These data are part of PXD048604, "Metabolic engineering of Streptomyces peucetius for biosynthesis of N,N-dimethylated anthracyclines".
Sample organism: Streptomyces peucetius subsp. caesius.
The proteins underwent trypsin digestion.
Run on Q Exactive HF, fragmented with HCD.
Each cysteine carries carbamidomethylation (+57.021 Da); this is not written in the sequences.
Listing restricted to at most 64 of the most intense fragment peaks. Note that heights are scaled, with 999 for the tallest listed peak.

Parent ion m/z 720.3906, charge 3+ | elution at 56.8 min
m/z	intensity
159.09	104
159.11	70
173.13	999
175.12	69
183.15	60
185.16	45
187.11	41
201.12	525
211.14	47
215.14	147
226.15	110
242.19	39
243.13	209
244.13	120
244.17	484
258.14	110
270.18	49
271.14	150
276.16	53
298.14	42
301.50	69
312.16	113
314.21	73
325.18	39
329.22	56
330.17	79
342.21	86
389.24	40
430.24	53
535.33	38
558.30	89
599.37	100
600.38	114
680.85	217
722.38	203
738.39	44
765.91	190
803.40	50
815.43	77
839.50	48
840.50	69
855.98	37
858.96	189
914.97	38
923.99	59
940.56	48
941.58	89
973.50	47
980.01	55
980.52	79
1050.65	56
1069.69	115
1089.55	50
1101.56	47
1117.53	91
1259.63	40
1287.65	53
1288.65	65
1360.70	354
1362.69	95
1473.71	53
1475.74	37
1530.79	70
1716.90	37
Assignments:
- y2 +PK, 244.17
- y3 +W, 430.24
- y4 +Q, 558.30
- y11, 1360.70
- y11²⁺, 680.85
- y13 +GL, 1530.79
- y13²⁺, 765.91
- y14²⁺ +V, 815.43
- y15 +S, 1716.90
- y15²⁺, 858.96
- y17²⁺ +LE, 980.01
- b2 +TV, 201.12
- b3 +L, 314.21
- y2-H2O, 226.15
- y4-NH3²⁺, 271.14
- y16-NH3²⁺, 914.97
- a2, 173.13
- internal SV-CO, 159.11
- internal LP-CO, 183.15
- internal SV, 187.11
- internal LP, 211.14
- internal LT, 215.14
- internal LE, 243.13
- internal SVG, 244.13
- internal VGL, 270.18
- internal LES-H2O, 312.16
- internal LES, 330.17
- immonium W, 159.09
- y17²⁺ isotope, 980.52
Best candidate: TVLESVGLPLTYRGDQWPK
ID confidence: 99%
Chemical formula: C99H155N25O29; Calculated monoisotopic mass: 2158.1423 Da; Error: +3.6 ppm; Matched intensity: 68%; Bonds covered: 9 of 18; Order not fixed by the main ion series: T1-V2, G7-L8, P9-D15, P18-K19